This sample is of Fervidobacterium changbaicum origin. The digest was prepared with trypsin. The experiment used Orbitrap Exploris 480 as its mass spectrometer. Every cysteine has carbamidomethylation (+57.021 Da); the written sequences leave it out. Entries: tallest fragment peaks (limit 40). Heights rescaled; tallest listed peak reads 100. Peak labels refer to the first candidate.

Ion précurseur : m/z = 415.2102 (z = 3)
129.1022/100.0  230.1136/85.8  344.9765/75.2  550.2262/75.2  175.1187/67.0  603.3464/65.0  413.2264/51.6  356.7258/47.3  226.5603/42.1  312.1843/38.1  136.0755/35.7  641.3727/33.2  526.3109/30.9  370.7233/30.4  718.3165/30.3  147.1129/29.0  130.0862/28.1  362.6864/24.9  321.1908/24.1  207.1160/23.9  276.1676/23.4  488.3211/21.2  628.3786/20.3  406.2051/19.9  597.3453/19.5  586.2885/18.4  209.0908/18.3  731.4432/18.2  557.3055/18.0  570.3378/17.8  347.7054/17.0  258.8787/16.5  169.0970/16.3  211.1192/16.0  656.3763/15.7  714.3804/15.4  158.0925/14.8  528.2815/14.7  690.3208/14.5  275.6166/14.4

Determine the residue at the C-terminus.
Arginine [R].

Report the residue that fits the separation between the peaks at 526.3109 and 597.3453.
A difference of 71.0344 is observed; it matches alanine (A), residue mass 71.0371.

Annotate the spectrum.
{"y1": 175.1187, "y2": 276.1676, "y3": 413.2264, "y3++": 207.1160, "y4": 526.3109, "y5": 597.3453, "y6++": 347.7054, "b4": 550.2262, "b4++": 275.6166, "b6": 718.3165, "y1-NH3": 158.0925, "a6": 690.3208, "immonium Y": 136.0755}

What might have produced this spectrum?
YRDDPAIHTR
How sure: 99%
Apparently also in the isolation window: ARDITVR [z=2] - y4 488.3211, b5 557.3055, y5 603.3464, b6 656.3763